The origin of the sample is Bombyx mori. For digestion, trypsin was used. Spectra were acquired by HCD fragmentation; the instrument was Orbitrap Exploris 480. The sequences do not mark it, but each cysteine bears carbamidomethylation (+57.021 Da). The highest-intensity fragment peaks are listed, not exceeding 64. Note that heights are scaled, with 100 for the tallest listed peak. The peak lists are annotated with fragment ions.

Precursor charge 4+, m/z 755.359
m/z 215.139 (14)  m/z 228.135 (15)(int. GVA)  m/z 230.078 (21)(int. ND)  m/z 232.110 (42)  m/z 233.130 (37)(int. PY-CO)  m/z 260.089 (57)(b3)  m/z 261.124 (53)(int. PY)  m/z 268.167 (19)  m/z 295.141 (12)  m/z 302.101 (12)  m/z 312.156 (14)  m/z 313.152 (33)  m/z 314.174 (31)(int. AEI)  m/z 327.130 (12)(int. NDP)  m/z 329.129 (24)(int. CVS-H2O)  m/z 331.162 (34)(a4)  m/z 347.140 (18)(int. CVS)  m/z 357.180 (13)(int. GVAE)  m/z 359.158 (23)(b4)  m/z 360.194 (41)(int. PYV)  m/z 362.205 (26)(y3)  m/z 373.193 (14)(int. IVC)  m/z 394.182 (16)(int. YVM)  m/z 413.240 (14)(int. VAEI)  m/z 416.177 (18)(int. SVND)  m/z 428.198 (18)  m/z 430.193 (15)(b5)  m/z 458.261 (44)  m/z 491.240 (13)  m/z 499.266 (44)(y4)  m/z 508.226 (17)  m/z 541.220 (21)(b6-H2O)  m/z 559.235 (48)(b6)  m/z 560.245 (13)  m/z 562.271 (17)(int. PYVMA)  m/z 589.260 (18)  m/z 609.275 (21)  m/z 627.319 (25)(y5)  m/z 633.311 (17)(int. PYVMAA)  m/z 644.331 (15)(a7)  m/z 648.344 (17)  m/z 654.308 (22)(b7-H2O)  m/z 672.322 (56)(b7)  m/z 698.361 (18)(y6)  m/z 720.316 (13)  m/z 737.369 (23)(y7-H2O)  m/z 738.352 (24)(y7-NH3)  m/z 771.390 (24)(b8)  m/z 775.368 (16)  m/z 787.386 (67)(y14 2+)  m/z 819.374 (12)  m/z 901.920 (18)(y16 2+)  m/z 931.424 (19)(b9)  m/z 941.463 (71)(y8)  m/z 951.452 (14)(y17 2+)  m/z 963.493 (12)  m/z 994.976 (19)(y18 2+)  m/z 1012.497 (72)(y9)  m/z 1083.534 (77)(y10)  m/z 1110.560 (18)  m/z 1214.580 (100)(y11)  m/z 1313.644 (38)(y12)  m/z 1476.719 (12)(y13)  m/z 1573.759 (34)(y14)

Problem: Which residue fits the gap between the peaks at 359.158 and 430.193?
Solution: Delta = 71.035; match: alanine (A) (residue mass 71.037).

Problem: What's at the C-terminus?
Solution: It is lysine (K).

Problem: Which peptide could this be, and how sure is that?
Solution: SDGVAEIVCVSVNDPYVMAAWGAQHNTK, 99%

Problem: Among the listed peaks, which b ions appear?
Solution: b3, b4, b5, b6, b7, b8 and b9.

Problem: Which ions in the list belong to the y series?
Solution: y3, y4, y5, y6, y8, y9, y10, y11, y12, y13, y14, y16, y17 and y18.

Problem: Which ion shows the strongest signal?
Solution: The peak at m/z 1214.580 is y11: the last 11 residues (MAAWGAQHNTK), charge 1+.

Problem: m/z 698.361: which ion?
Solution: m/z 698.361 = y6; the last 6 residues (AQHNTK), charge 1+.